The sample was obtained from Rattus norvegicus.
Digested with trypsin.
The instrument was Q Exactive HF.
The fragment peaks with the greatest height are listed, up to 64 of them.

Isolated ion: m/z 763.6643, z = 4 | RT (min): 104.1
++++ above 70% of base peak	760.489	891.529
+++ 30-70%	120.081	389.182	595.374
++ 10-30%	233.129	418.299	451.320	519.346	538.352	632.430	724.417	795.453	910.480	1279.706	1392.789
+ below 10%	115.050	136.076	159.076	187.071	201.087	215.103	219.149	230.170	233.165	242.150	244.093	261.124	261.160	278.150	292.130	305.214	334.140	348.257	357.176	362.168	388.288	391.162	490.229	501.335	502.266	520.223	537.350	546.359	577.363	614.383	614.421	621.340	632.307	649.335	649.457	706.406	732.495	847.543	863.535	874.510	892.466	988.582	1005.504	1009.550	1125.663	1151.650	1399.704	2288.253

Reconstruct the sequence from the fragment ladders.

The neutral mass is 3050.628 Da for the 4+ precursor at m/z 763.6643.

Start at 19.018 (water plus a proton) and follow the y series from the C-terminus:
y1 451.320: +432.302 = K(+304.21)
y2 538.352: +87.032 = S
y3 595.374: +57.022 = G
y4 724.417: +129.043 = E
y5 795.453: +71.036 = A
y6 910.480: +115.027 = D
y7 1009.550: +99.070 = V
y ion 1399.704: +390.154 = residues left unassigned
Interval from the last y ion to the full peptide (MH+): 1651.93 = residues left unassigned

b ladder, starting at 1.007 for a proton, read from the N-terminus:
b1 418.299: +417.292 = L/I with the terminal +304.21
b2 519.346: +101.047 = T
b3 632.430: +113.084 = L/I
b4 760.489: +128.059 = Q
b5 891.529: +131.040 = M
b6 988.582: +97.053 = P
b7 1151.650: +163.068 = Y
b8 1279.706: +128.056 = Q
b9 1392.789: +113.083 = L/I

Across the two ladders, b 1392.789 to the complement of y 1399.704: 260.15 = possibly F + L/I (order not shown)

Together the steps give (+304.21)-LTLQMPYQL(260.15 Da)(390.154 Da)VDAEGSK(+304.21), with each open stretch written as its mass. Mass does not tell L from I, so L stands for either.

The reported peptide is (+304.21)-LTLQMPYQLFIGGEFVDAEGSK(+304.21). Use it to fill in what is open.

Gap 260.15 -> FI (260.152)
Gap 390.154 -> GGEF (390.154)
The whole peptide comes to 3050.628 Da, against 3050.628 measured.

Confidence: high
Annotation:
  115.050 internal GG
  120.081 immonium F
  136.076 immonium Y
  159.076 internal GE-CO
  187.071 internal GE
  201.087 internal AE
  215.103 internal VD
  233.129 internal PY-CO
  233.165 internal LF-CO
  242.150 internal LQ
  244.093 internal GGE
  261.124 internal PY
  261.160 internal LF
  292.130 internal YQ
  305.214 whole tag
  334.140 internal GEF
  357.176 internal IGGE
  362.168 internal FVD
  389.182 internal PYQ
  391.162 internal GGEF
  418.299 b1
  451.320 y1
  501.335 b2-H2O
  502.266 internal PYQL
  519.346 b2
  520.223 internal QMPY
  538.352 y2
  577.363 y3-H2O
  595.374 y3
  614.421 b3-H2O
  632.430 b3
  649.335 internal PYQLF
  706.406 y4-H2O
  724.417 y4
  732.495 a4
  760.489 b4
  795.453 y5
  863.535 a5
  874.510 b5-NH3
  891.529 b5
  892.466 y6-H2O
  910.480 y6
  988.582 b6
  1009.550 y7
  1151.650 b7
  1279.706 b8
  1392.789 b9
  1399.704 y11